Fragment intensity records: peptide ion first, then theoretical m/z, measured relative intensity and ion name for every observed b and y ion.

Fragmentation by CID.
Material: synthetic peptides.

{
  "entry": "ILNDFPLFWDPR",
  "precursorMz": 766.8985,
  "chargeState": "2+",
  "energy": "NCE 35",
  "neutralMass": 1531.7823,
  "peakList": {"227.175": [1, "b2"],"272.172": [53, "y2"],"341.218": [1, "b3"],"387.199": [14, "y3"],"456.245": [8, "b4"],"539.279": [1, "y8(2+)"],"573.278": [22, "y4"],"603.314": [32, "b5"],"653.814": [11, "y10(2+)"],"700.366": [4, "b6"],"710.356": [8, "y11(2+)"],"720.346": [17, "y5"],"813.451": [9, "b7"],"833.430": [4, "y6"],"930.483": [100, "y7"],"960.519": [8, "b8"],"1077.552": [18, "y8"],"1146.598": [18, "b9"],"1192.579": [6, "y9"],"1261.625": [55, "b10"],"1306.621": [13, "y10"]}
}

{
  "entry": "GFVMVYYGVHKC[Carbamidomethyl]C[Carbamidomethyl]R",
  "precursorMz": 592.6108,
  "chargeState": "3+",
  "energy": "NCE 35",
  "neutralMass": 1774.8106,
  "peakList": {"205.097": [8, "b2"],"304.166": [13, "b3"],"312.141": [1, "y4(2+)"],"380.671": [2, "y5(2+)"],"435.206": [7, "b4"],"458.716": [4, "y7(2+)"],"495.180": [2, "y3"],"534.274": [9, "b5"],"540.247": [12, "y8(2+)"],"577.279": [2, "b10(2+)"],"621.779": [50, "y9(2+)"],"623.275": [14, "y4"],"671.313": [65, "y10(2+)"],"697.338": [5, "b6"],"736.833": [100, "y11(2+)"],"786.368": [50, "y12(2+)"],"860.401": [2, "b7"],"917.423": [1, "b8"]}
}

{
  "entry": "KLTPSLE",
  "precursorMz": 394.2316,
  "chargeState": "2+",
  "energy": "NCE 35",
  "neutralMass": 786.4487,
  "peakList": {"148.060": [23, "y1"],"242.186": [14, "b2"],"261.145": [7, "y2"],"320.705": [2, "b6(2+)"],"343.234": [71, "b3"],"348.177": [2, "y3"],"440.287": [2, "b4"],"445.229": [100, "y4"],"527.319": [13, "b5"],"546.277": [22, "y5"],"640.403": [76, "b6"]}
}

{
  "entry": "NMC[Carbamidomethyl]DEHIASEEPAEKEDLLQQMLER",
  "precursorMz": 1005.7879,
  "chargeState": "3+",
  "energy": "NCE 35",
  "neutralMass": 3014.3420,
  "peakList": {"304.162": [2, "y2"],"406.121": [4, "b3"],"417.246": [6, "y3"],"486.189": [3, "b8(2+)"],"515.789": [1, "y8(2+)"],"521.148": [4, "b4"],"529.705": [1, "b9(2+)"],"548.286": [11, "y4"],"573.303": [1, "y9(2+)"],"637.824": [2, "y10(2+)"],"650.191": [4, "b5"],"658.748": [4, "b11(2+)"],"676.345": [18, "y5"],"701.872": [21, "y11(2+)"],"707.274": [2, "b12(2+)"],"766.393": [10, "y12(2+)"],"787.250": [26, "b6"],"801.911": [2, "y13(2+)"],"804.403": [41, "y6"],"807.314": [5, "b14(2+)"],"850.438": [100, "y14(2+)"],"871.361": [5, "b15(2+)"],"900.334": [39, "b7"],"914.959": [13, "y15(2+)"],"917.487": [42, "y7"],"935.883": [14, "b16(2+)"],"971.371": [46, "b8"],"979.480": [14, "y16(2+)"],"993.396": [21, "b17(2+)"],"1022.996": [26, "y17(2+)"],"1030.571": [37, "y8"],"1049.938": [15, "b18(2+)"],"1058.403": [95, "b9"],"1106.480": [18, "b19(2+)"],"1115.057": [46, "y19(2+)"],"1145.598": [36, "y9"],"1170.510": [19, "b20(2+)"],"1183.586": [41, "y20(2+)"],"1187.446": [19, "b10"],"1234.539": [8, "b21(2+)"],"1248.108": [26, "y21(2+)"],"1274.641": [44, "y10"],"1300.059": [18, "b22(2+)"],"1305.621": [32, "y22(2+)"],"1316.488": [58, "b11"],"1356.601": [7, "b23(2+)"],"1385.637": [39, "y23(2+)"],"1402.736": [14, "y11"],"1413.541": [4, "b12"],"1421.122": [14, "b24(2+)"],"1451.157": [1, "y24(2+)"],"1484.578": [7, "b13"],"1531.778": [5, "y12"],"1602.816": [3, "y13"],"1613.621": [11, "b14"],"1699.868": [7, "y14"],"1741.716": [2, "b15"]}
}

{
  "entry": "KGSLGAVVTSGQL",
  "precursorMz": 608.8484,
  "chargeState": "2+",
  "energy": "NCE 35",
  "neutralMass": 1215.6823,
  "peakList": {"186.124": [3, "b2"],"260.160": [4, "y2"],"273.156": [7, "b3"],"317.182": [5, "y3"],"356.721": [2, "b8(2+)"],"386.240": [6, "b4"],"404.214": [13, "y4"],"407.245": [2, "b9(2+)"],"443.261": [3, "b5"],"450.761": [2, "b10(2+)"],"479.272": [4, "b11(2+)"],"505.262": [42, "y5"],"514.298": [16, "b6"],"543.301": [100, "b12(2+)"],"613.367": [11, "b7"],"703.398": [10, "y7"],"712.435": [75, "b8"],"813.483": [44, "b9"],"831.457": [3, "y9"],"900.515": [23, "b10"],"944.541": [1, "y10"],"957.536": [13, "b11"],"1085.595": [7, "b12"]}
}